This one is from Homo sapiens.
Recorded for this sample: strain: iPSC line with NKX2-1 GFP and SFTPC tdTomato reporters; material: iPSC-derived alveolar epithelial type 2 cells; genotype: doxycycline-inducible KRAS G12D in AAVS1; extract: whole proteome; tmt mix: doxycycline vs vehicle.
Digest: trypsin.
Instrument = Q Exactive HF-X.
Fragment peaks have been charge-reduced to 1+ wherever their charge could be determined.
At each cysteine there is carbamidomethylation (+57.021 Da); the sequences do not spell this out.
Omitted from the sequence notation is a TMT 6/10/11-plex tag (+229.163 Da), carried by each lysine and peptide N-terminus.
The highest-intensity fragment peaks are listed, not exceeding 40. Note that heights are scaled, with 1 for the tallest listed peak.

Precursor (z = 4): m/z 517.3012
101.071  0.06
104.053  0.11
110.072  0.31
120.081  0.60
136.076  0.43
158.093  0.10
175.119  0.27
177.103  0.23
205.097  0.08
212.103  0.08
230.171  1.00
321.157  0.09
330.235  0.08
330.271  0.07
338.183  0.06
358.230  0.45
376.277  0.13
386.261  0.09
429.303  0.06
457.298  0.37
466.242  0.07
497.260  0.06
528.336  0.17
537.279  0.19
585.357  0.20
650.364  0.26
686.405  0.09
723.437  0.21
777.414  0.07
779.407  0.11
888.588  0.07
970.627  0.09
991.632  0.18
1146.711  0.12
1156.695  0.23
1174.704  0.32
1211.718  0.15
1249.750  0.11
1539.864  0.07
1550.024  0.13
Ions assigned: 175.119 [y1], 338.183 [y2], 466.242 [y3], 537.279 [y4], 650.364 [y5], 779.407 [y6], 1249.750 [y8], 358.230 [b1], 457.298 [b2], 528.336 [b3], 585.357 [b4], 686.405 [b5], 1174.704 [b7], 158.093 [y1-NH3], 321.157 [y2-NH3], 1156.695 [b7-H2O], 330.235 [a1], 429.303 [a2], 1146.711 [a7], 101.071 [immonium Q], 104.053 [immonium M], 136.076 [immonium Y], 230.171 [cleaved tag]
Call: QVAGTMKLELAQYR [99%]
Elemental formula: C86[13C]8H158N22[15N]2O25S
Precursor mass error: -0.1 ppm
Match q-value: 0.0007
From protein: ATP synthase F(1) complex subunit alpha, mitochondrial (ATP5F1A, P25705)
Residues: 428-441
Neutral mass: 2065.176 Da
Stretches of unproven order: none